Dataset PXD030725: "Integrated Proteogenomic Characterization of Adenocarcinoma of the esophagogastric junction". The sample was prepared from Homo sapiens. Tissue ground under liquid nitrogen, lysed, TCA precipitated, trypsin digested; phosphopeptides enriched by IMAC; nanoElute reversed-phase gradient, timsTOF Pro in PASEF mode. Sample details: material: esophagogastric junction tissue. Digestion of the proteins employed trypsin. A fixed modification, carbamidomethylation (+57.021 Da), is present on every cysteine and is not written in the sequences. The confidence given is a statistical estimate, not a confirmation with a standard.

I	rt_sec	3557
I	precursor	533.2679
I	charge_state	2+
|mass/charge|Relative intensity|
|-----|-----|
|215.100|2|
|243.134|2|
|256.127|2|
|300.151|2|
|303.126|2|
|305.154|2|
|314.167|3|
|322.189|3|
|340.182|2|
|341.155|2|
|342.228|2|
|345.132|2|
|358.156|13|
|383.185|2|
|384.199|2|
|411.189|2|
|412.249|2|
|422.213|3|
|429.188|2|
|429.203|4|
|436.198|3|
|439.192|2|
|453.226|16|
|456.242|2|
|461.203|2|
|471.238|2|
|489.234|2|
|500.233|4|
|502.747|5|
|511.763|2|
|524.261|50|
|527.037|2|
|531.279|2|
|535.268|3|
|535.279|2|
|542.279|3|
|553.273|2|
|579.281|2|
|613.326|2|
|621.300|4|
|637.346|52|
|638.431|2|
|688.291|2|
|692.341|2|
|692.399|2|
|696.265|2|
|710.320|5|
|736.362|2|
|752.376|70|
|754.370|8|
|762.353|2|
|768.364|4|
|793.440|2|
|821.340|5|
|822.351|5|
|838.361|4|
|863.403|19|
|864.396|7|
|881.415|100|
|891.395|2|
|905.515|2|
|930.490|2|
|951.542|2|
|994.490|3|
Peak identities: int(LE) (243.134), b3 (314.167), y2 (322.189), int(LED) (358.156), b4-H2O (411.189), b4 (429.203), y3-NH3 (436.198), y3 (453.226), y8-NH3^2+ (489.234), y4 (524.261), b5 (542.279), b6 (613.326), y5 (637.346), y6 (752.376), y7-H2O (863.403), y7-NH3 (864.396), y7 (881.415), y8 (994.490)
Match: ALEDLAMFR
Confidence: probable
Close rivals: ALEDIAMFR (unlikely)
Mods: none; Molecular formula: C47H76N12O14S; Observed mass: 1064.521 Da